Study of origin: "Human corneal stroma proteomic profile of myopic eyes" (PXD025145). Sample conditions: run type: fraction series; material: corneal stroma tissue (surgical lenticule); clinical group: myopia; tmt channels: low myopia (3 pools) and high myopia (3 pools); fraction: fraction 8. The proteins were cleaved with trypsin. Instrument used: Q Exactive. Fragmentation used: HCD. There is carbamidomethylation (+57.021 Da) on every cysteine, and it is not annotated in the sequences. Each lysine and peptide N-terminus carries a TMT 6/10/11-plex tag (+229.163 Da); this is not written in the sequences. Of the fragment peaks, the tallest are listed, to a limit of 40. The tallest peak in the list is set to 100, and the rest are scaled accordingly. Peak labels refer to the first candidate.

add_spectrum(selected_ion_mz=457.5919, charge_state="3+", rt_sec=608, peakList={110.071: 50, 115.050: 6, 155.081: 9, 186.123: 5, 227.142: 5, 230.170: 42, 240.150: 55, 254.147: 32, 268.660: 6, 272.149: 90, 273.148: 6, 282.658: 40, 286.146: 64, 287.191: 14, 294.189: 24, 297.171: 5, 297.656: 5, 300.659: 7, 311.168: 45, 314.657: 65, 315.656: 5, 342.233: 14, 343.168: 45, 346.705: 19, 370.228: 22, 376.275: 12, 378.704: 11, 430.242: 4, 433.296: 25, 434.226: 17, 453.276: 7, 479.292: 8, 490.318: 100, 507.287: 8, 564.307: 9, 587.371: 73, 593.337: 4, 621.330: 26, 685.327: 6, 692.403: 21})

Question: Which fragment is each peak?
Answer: {"y1 +K": 376.28, "y2 +G": 433.30, "y3 +G": 490.32, "y4 +P": 587.37, "y4++": 294.19, "b1 +G": 287.19, "b2 +M[Oxidation]": 434.23, "b3++ +H": 286.15, "b4++ +G": 314.66, "b5 +G": 685.33, "b5++": 343.17, "b2-CH4SO": 370.23, "b3-CH4SO": 507.29, "b4-CH4SO": 564.31, "b5-CH4SO": 621.33, "internal GG": 115.05, "internal PG": 155.08, "internal GVP": 254.15, "internal GGVP": 311.17, "H immonium": 110.07, "whole tag": 230.17}

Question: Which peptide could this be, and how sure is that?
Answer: GM[Oxidation]HGGVPGGK (prob. 99%)

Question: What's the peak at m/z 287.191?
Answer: The ion b1 accounts for m/z 287.191: the first residue (G), charge 1+.

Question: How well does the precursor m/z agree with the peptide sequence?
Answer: Expected m/z 457.5920; deviation -0.2 ppm.